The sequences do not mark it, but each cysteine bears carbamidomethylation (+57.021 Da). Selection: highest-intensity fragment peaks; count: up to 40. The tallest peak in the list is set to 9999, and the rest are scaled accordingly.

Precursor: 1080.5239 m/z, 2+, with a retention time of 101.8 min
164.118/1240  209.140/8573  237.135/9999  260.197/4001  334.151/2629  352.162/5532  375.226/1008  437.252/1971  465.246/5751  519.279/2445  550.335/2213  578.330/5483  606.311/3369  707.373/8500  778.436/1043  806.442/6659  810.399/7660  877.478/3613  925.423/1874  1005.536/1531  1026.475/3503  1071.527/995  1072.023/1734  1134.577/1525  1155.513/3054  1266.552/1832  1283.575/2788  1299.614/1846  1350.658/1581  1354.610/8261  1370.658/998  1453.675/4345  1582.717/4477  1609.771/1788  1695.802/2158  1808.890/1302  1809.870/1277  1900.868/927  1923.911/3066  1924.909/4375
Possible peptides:
1) HVDLLEVAQETDGFSGSDLK (prob. 99%)
Mods: none; Mass error: -2.3 ppm; Bonds covered: 15 of 19; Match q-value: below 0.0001; Protein's organism: Homo sapiens; Observed mass: 2159.033 Da; Order not fixed by the main ion series: H1-V2, G13-F14, G16-S17, L19-K20
Fragment assignments:
a2 209.140
b2 237.135
y2 260.197
b3-H2O 334.151
b3 352.162
y3 375.226
a4 437.252
b4 465.246
y5 519.279
a5 550.335
b5 578.330
y6 606.311
b6 707.373
b7 806.442
y8 810.399
b8 877.478
y9 925.423
b9 1005.536
y10 1026.475
parent-H2O++ 1071.527
parent-H2O++ iso1 1072.023
b10 1134.577
y11 1155.513
y12-NH3 1266.552
y12 1283.575
b12 1350.658
y13 1354.610
y14 1453.675
y15 1582.717
y16 1695.802
y17 1808.890
b18 1900.868
y18 1923.911
y18 iso1 1924.909

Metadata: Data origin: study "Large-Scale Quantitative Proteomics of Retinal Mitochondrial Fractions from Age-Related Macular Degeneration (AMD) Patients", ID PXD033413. Taxon: Homo sapiens. The sample: material: retinal pigment epithelium, organelle-enriched fraction; clinical group: early AMD (Minnesota Grading System stage 2). Protease used: trypsin. MS instrument: Orbitrap Fusion Lumos.